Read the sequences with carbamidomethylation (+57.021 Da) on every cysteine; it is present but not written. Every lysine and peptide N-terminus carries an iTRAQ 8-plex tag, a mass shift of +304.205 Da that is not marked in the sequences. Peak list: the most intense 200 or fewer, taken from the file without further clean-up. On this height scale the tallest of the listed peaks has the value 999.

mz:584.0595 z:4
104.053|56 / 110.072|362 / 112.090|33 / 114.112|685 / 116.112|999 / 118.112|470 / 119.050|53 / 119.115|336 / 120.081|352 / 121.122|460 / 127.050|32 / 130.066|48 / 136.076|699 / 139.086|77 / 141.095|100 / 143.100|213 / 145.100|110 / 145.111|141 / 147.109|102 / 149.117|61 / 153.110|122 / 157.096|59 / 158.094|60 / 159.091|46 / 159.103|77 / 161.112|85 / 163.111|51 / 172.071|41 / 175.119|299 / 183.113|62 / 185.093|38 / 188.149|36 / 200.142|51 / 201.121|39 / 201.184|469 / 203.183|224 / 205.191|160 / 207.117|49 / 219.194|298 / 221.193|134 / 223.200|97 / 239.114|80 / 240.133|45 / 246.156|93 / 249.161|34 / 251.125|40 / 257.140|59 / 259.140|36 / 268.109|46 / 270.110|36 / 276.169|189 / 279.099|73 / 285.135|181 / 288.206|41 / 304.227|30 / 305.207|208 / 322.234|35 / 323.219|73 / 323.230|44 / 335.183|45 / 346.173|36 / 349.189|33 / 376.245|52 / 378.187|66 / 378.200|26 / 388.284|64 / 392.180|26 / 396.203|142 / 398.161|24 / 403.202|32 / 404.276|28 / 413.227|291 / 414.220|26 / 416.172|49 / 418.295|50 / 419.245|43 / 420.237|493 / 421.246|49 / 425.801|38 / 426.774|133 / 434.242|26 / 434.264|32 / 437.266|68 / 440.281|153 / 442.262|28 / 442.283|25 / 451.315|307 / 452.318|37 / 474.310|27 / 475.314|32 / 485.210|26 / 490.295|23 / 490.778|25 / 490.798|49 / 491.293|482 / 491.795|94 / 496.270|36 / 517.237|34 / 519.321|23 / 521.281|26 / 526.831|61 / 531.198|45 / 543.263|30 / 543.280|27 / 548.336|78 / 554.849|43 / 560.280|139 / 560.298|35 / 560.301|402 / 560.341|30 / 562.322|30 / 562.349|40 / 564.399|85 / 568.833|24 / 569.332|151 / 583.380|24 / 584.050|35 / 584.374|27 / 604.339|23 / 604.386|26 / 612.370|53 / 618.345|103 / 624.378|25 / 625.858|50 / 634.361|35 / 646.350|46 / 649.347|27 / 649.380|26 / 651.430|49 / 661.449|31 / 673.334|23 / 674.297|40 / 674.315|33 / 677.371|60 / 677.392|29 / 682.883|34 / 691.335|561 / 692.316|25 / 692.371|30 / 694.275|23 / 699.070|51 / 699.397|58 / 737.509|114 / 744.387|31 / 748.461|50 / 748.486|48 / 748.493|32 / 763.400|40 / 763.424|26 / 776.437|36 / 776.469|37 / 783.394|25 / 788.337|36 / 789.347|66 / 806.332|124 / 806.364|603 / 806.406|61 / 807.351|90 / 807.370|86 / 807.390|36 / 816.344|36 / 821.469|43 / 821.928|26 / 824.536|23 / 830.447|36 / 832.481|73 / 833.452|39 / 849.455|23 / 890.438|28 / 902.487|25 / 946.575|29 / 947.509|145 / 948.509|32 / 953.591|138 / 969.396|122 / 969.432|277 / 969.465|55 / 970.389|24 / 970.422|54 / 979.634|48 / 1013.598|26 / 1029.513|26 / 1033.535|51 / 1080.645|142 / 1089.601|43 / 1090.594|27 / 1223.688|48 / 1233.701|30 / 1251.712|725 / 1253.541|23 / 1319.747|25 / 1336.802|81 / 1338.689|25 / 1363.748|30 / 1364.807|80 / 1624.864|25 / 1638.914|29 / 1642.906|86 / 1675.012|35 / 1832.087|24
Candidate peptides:
#1 DKEVGNLYDMFHTR: firm
Modified residues: only the fixed ones
Monoisotopic mass: 2332.2095 Da
Cleavages seen: 13 of 13
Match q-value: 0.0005
Source protein: Deoxynucleoside triphosphate triphosphohydrolase SAMHD1 (SAMHD1, A0ABI8AJ15)
Precursor neutral mass: 2332.209 Da
Order not fixed by the main ion series: none
Labelled peaks: [(104.05, "M immonium"), (110.07, "H immonium"), (114.11, "tag reporter"), (116.11, "tag reporter"), (118.11, "tag reporter"), (119.12, "tag reporter"), (121.12, "tag reporter"), (136.08, "Y immonium"), (157.10, "int(VG)"), (158.09, "y1-NH3"), (172.07, "int(GN)"), (175.12, "y1"), (207.12, "y3²⁺"), (239.11, "int(HT)"), (257.14, "int(FH-CO)"), (259.14, "y2-NH3"), (276.17, "y2"), (279.10, "int(YD)"), (285.14, "int(FH)"), (346.17, "y5²⁺"), (392.18, "int(LYD)"), (396.20, "y3-NH3"), (413.23, "y3"), (420.24, "b1"), (426.77, "b2²⁺"), (485.21, "y7²⁺"), (491.29, "b3²⁺"), (491.80, "b3²⁺+i"), (543.26, "y4-NH3"), (560.30, "y4"), (560.34, "b5-H2O²⁺"), (562.35, "int(KE)"), (569.33, "b5²⁺"), (673.33, "y5-H2O"), (674.32, "y5-NH3"), (691.34, "y5"), (788.34, "y6-H2O"), (789.35, "y6-NH3"), (806.36, "y6"), (807.37, "y6+i"), (824.54, "a2"), (953.59, "a3"), (969.43, "y7"), (1080.65, "b4"), (1233.70, "b6-H2O"), (1251.71, "b6"), (1336.80, "a7"), (1364.81, "b7"), (1624.86, "b9-H2O"), (1642.91, "b9")]

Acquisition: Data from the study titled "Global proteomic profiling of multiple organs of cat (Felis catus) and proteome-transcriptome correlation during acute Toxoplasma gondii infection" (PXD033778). Source organism: Felis catus. Recorded for this sample: time: 7 days post-infection. The proteins underwent trypsin digestion. What were the spectra measured on? TripleTOF 5600.